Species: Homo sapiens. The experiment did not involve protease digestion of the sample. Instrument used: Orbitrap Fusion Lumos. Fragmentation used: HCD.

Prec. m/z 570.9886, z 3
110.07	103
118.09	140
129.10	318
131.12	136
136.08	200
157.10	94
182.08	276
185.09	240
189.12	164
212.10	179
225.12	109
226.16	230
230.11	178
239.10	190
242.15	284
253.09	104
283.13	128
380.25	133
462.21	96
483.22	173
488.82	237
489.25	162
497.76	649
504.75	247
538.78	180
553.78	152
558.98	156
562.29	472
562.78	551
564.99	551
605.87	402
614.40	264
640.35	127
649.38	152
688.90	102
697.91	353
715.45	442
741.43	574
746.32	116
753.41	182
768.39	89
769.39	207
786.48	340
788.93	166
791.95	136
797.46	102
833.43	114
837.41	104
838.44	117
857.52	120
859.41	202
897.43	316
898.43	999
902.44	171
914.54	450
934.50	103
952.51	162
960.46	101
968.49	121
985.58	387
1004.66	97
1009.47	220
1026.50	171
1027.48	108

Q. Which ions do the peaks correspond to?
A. 118.09 [y1] | 189.12 [y2] | 614.40 [y6] | 715.45 [y7] | 786.48 [y8] | 857.52 [y9] | 914.54 [y10] | 985.58 [y11] | 605.87 [y13++] | 649.38 [y14++] | 697.91 [y15++] | 741.43 [y16++] | 791.95 [y17++] | 230.11 [b2] | 688.90 [y15-H2O++] | 212.10 [b2-H2O] | 483.22 [b5-H2O] | 837.41 [b9-NH3] | 753.41 [b16-NH3++] | 788.93 [b17-NH3++] | 564.99 [prec-H2O+++]

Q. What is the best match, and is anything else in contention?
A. QTSPSPKAGAATGRIVAV (secure)

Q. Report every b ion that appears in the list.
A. b2.

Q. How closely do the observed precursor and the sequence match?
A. By calculation the m/z is 570.9881, which means an error of +0.9 ppm.

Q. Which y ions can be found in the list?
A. y1, y2, y6, y7, y8, y9, y10, y11, y13, y14, y15, y16 and y17.

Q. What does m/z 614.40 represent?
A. Peak at m/z 614.40, assigned y6: the last 6 residues (GRIVAV), charge 1+.